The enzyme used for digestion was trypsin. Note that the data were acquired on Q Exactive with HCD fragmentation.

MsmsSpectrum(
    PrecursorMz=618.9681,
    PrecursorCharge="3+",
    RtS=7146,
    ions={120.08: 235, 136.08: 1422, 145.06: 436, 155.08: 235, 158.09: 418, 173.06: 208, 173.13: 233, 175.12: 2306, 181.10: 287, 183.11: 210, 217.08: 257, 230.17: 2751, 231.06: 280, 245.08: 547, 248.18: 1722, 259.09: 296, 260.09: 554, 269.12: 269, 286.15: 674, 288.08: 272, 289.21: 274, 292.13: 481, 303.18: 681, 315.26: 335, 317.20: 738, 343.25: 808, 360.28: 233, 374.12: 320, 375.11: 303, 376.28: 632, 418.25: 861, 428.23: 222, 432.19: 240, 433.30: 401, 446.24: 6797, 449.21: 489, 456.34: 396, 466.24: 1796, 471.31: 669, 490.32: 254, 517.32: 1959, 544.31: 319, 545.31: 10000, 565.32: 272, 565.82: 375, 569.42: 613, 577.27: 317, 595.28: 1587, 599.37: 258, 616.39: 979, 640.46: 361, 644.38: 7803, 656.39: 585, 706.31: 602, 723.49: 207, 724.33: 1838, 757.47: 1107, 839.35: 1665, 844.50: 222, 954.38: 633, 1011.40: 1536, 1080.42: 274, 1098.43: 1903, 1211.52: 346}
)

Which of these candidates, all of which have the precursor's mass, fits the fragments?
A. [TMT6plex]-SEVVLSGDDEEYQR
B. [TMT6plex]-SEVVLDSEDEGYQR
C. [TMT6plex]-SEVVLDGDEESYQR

A, i.e. [TMT6plex]-SEVVLSGDDEEYQR.

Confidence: 99%
Peak annotations: 175.12 -> y1 | 303.18 -> y2 | 466.24 -> y3 | 595.28 -> y4 | 724.33 -> y5 | 839.35 -> y6 | 954.38 -> y7 | 1011.40 -> y8 | 1098.43 -> y9 | 1211.52 -> y10 | 317.20 -> b1 | 446.24 -> b2 | 545.31 -> b3 | 644.38 -> b4 | 757.47 -> b5 | 844.50 -> b6 | 158.09 -> y1-NH3 | 286.15 -> y2-NH3 | 449.21 -> y3-NH3 | 577.27 -> y4-H2O | 706.31 -> y5-H2O | 1080.42 -> y9-H2O | 428.23 -> b2-H2O | 289.21 -> a1 | 418.25 -> a2 | 517.32 -> a3 | 616.39 -> a4 | 145.06 -> int SG | 173.06 -> int GD | 217.08 -> int DE-CO | 231.06 -> int DD | 245.08 -> int DE | 259.09 -> int EE | 260.09 -> int SGD | 288.08 -> int GDD | 292.13 -> int YQ | 374.12 -> int DEE | 375.11 -> int SGDD | 136.08 -> Y immonium | 230.17 -> intact tag